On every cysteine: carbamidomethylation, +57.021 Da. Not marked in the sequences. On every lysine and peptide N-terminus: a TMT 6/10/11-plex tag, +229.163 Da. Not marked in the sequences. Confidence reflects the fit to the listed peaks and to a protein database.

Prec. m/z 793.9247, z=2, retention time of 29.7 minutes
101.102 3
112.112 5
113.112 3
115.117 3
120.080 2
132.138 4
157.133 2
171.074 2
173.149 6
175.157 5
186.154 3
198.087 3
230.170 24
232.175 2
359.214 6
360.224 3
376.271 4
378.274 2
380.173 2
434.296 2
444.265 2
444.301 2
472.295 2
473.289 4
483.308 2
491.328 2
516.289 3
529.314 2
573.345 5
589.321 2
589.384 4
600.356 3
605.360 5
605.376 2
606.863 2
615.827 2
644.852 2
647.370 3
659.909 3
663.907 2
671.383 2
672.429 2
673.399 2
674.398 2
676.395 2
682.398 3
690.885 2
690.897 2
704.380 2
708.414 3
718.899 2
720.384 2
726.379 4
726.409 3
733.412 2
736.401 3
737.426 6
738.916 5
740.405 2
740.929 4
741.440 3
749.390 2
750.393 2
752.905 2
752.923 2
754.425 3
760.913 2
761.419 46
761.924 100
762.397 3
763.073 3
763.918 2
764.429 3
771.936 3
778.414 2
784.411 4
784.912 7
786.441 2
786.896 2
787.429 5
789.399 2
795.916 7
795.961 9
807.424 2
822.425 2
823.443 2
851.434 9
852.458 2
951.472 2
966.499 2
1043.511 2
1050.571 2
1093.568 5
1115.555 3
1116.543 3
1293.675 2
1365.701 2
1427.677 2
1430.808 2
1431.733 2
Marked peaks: y1 +K 376.271 | y3 +VN 589.384 | y7 1115.555 | b1 +E 359.214 | b2 +I 472.295 | b3 +T 573.345 | b4 +Y 736.401 | b5 +D 851.434 | y2-NH3 473.289 | a2 444.301 | a4 708.414 | precursor-CH4SO^2+ 761.924 | precursor-H2O^2+ 784.912 | tag ion 230.170
Candidate: EITYDM[+15.9949]VNK [0.90]
Mods: oxidation on M6 | Formula: C64[13C]8H117N13[15N]2O22S | Mass error: -5.0 ppm | Intensity explained: 38% | Observed mass: 1585.835 Da | Order not shown by the fragments: V7-N8

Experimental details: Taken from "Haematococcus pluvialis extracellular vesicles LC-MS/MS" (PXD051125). Sample conditions: organism: Haematococcus pluvialis; material: extracellular vesicles from culture medium; treatment: high light (350 µmol/m2/s) and sodium acetate (45 mM) stress; extract: exosome protein extraction kit, tryptic peptides; method: TMT labelling, HPLC fractionation, LC-MS/MS. Proteins were proteolysed with trypsin.